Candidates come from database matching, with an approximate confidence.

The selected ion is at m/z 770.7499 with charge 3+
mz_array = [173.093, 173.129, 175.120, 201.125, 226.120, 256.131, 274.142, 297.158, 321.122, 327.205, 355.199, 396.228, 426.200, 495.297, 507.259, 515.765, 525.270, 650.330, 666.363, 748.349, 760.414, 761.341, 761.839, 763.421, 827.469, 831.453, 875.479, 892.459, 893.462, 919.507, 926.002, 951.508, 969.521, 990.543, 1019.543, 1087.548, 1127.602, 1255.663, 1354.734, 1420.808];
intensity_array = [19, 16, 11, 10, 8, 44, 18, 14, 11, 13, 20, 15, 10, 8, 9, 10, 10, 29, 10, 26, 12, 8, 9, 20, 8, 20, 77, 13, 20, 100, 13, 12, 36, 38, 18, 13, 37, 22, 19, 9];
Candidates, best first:
1. TATVSTPGAAVVQHAPGVAVTGYR (secure, 99%)
Molecular formula: C101H164N30O32
Calculated mass: 2309.2128 Da
Error: +6.5 ppm
Cleavages seen: 12 of 23
Species: Ixodes scapularis
Order taken from the database: T1-A2, P7-V11, P16-V18, A19-Y23
Fragment ions: 173.093 = b2 | 173.129 = TV-CO internal | 175.120 = y1 | 201.125 = TV internal | 226.120 = PGA internal | 256.131 = b3-H2O | 274.142 = b3 | 297.158 = PGAA internal | 327.205 = VVQ internal | 355.199 = b4-H2O | 396.228 = PGAAV internal | 495.297 = PGAAVV internal | 666.363 = y6 | 875.479 = y18^2 | 919.507 = y9 | 926.002 = y19^2 | 969.521 = y20^2 | 990.543 = y10 | 1127.602 = y11 | 1255.663 = y12 | 1354.734 = y13

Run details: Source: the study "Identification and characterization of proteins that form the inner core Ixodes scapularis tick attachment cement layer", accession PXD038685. Species listed for the study: Ixodes scapularis and Oryctolagus cuniculus. Enzyme used for proteolysis: trypsin. Data acquired on Q Exactive HF.